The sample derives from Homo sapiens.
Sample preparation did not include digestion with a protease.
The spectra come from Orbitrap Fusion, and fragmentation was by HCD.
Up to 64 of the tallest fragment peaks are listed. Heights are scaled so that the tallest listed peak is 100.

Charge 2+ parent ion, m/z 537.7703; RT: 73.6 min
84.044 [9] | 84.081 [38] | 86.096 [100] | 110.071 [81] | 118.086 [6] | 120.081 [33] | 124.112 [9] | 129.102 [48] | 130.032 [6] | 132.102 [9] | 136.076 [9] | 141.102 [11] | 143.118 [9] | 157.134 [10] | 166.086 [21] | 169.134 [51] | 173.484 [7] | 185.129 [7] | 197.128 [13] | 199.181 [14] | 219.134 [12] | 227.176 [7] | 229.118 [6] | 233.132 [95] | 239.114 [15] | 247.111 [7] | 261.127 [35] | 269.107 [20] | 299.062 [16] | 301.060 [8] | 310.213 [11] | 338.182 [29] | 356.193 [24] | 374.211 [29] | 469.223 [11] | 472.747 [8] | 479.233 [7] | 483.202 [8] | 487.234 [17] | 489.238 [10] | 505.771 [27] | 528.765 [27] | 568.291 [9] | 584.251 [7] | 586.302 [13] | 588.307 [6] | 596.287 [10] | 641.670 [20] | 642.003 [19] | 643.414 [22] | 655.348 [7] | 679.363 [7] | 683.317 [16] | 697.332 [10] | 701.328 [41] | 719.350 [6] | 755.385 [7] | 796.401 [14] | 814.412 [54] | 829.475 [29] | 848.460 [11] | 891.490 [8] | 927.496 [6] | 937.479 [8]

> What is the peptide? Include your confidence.
* M[Oxidation]LLDVMHTV [very high, 99%]

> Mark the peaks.
| m/z | ion |
|---|---|
| 86.096 | L/I immonium |
| 233.132 | a2+ |
| 110.071 | H immonium |
| 814.412 | y7+ |
| 701.328 | y6+ |
| 261.127 | b2+ |
| 338.182 | y3-H2O+ |
| 374.211 | b3+ |
| 528.765 | p-H2O++ |
| 505.771 | p-CH4SO++ |
| 356.193 | y3+ |
| 269.107 | internal MH |
| 487.234 | y4+ |
| 683.317 | y6-H2O+ |
| 239.114 | internal HT |
| 796.401 | y7-H2O+ |
| 199.181 | internal LL-CO |
| 197.128 | b2-CH4SO+ |
| 586.302 | y5+ |
| 219.134 | y2+ |
| 310.213 | b3-CH4SO+ |
| 469.223 | y4-H2O+ |
| 489.238 | b4+ |
| 568.291 | y5-H2O+ |
| 483.202 | internal DVMH |
| 227.176 | internal LL |
| 655.348 | b6-CH4SO+ |
| 479.233 | b8++ |
| 118.086 | y1+ |
| 927.496 | y8+ |
| 229.118 | internal LD |
| 588.307 | b5+ |
| 719.350 | b6+ |